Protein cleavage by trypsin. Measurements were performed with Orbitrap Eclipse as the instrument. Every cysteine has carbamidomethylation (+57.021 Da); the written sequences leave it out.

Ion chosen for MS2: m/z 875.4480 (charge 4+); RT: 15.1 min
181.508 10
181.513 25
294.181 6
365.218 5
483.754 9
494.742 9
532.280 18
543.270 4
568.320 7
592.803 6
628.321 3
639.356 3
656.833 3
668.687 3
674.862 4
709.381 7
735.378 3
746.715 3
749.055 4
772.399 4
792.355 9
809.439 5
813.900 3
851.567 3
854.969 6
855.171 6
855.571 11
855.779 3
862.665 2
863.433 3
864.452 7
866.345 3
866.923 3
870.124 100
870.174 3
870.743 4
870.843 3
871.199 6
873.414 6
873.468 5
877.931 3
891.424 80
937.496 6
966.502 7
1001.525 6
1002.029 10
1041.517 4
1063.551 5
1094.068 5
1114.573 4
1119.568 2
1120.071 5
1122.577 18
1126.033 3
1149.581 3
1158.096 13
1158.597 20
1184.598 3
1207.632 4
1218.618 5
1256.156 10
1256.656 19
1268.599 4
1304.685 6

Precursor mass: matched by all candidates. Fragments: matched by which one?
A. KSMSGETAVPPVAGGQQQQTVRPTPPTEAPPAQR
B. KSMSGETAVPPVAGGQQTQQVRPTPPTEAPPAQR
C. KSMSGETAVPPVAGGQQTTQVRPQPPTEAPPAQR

Candidate A. Matched ions (b and y): 31 for A, 29 for B and 25 for C.

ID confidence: 99%
Annotation:
568.320 y5
639.356 y6 +A
966.502 y9 +PTE
483.754 y9^2
1063.551 y10 +P
532.280 y10^2
709.381 y13^2 +RPT
809.439 y15^2 +TV
873.468 y16^2 +Q
937.496 y17^2 +Q
1001.525 y18^2 +Q
1094.068 y20^2 +GQ
1122.577 y21^2 +G
1158.096 y22^2 +A
772.399 y22^3
1207.632 y23^2 +V
1256.156 y24^2 +P
1304.685 y25^2 +P
870.124 y25^3
792.355 b8
891.424 b9 +V
494.742 b10^2 +P
543.270 b11^2 +P
1184.598 b12 +V
592.803 b12^2
628.321 b13^2 +A
656.833 b14^2 +G
1041.517 b21^2
1119.568 b22^2 +R
746.715 b22^3
1218.618 b24^2 +PT
1149.581 y22-NH3^2
873.414 b9-H2O
863.433 a9
871.199 precursor-NH3^4
294.181 int(VPP)
365.218 int(AVPP)
1002.029 y18^2 iso1
1120.071 b22^2 iso1
1158.597 y22^2 iso1
1256.656 y24^2 iso1